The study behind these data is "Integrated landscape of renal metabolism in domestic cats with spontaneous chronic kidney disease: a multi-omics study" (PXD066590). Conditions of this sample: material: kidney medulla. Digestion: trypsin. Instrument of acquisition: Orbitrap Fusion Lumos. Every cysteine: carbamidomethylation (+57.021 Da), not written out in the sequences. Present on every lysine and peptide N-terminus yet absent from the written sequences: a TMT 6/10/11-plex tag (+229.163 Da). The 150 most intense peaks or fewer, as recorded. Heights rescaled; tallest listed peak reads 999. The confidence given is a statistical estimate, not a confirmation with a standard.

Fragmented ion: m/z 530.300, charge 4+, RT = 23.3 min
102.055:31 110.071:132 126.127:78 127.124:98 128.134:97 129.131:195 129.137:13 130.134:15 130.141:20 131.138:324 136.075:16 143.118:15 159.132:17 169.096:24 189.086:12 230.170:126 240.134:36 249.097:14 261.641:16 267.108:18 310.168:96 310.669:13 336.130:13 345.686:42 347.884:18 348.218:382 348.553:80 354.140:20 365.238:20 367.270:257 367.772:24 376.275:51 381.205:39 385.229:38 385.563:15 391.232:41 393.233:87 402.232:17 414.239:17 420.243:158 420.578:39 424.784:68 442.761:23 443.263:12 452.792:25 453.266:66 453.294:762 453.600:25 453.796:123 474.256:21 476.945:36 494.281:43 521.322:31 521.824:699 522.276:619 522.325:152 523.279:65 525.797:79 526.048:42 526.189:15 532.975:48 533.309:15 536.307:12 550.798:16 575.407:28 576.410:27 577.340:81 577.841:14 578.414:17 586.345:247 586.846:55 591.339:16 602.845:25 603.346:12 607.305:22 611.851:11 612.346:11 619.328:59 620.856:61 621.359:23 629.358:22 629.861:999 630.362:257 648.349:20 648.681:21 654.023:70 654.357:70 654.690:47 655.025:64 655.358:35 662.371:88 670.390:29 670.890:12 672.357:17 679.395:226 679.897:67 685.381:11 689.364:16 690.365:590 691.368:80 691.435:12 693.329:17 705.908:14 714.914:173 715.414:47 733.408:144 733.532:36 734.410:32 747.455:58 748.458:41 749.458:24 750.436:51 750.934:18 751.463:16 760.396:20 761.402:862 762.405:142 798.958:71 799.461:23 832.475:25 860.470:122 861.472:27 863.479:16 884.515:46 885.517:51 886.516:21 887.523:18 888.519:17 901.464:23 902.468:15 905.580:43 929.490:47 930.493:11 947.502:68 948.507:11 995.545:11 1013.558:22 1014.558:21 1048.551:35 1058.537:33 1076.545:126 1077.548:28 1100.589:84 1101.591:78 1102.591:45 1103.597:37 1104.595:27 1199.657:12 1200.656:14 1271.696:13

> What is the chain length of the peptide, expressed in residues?
The peptide is 13 residues long.

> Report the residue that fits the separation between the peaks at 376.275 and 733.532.
It works out to 357.257, which fits lysine (K) with a TMT 6/10/11-plex tag (residue mass 357.258).

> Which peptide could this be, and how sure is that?
YEPAAVSEHGDKK
Assignment confidence: 99%

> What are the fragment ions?
102.055 → imm E
110.071 → imm H
126.127 → tag reporter
127.124 → tag reporter
128.134 → tag reporter
129.131 → tag reporter
129.137 → tag reporter
130.134 → tag reporter
130.141 → tag reporter
131.138 → tag reporter
136.075 → imm Y
169.096 → PA internal
230.170 → intact tag
240.134 → PAA internal
249.097 → EH-H2O internal
267.108 → EH internal
336.130 → SEH-H2O internal
348.218 → y5^3
348.553 → y5^3 isotope
354.140 → SEH internal
365.238 → a1
367.270 → y2^2
367.772 → y2^2 isotope
376.275 → y1
391.232 → y6^3
393.233 → b1
420.243 → y7^3
420.578 → y7^3 isotope
424.784 → y3^2
453.266 → y8^3
453.294 → y4^2
453.600 → y8^3 isotope
453.796 → y4^2 isotope
476.945 → y9^3
494.281 → a2
521.824 → y5^2
522.276 → b2
522.325 → y5^2 isotope
523.279 → b2 isotope
525.797 → prec-H2O^4
526.048 → prec-NH3^4
532.975 → y11^3
533.309 → y11^3 isotope
577.340 → y6-H2O^2
577.841 → y6-H2O^2 isotope
586.345 → y6^2
586.846 → y6^2 isotope
591.339 → a3
607.305 → b9^2
619.328 → b3
620.856 → y7-H2O^2
621.359 → y7-H2O^2 isotope
629.861 → y7^2
630.362 → y7^2 isotope
662.371 → a4
670.390 → y8-H2O^2
670.890 → y8-H2O^2 isotope
672.357 → b4-H2O
679.395 → y8^2
679.897 → y8^2 isotope
690.365 → b4
691.368 → b4 isotope
693.329 → b11^2
705.908 → y9-H2O^2
714.914 → y9^2
715.414 → y9^2 isotope
733.408 → a5
733.532 → y2
734.410 → a5 isotope
750.436 → y10^2
750.934 → y10^2 isotope
761.402 → b5
762.405 → b5 isotope
798.958 → y11^2
799.461 → y11^2 isotope
832.475 → a6
860.470 → b6
861.472 → b6 isotope
863.479 → y12^2
905.580 → y4
929.490 → b7-H2O
930.493 → b7-H2O isotope
947.502 → b7
948.507 → b7 isotope
1048.551 → a8
1058.537 → b8-H2O
1076.545 → b8
1077.548 → b8 isotope

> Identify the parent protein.
Sodium/potassium-transporting ATPase subunit alpha (ATP1A1, A0ABI8A2Q4), residues 42 to 54.

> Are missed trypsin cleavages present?
1; cleavage was missed after K12.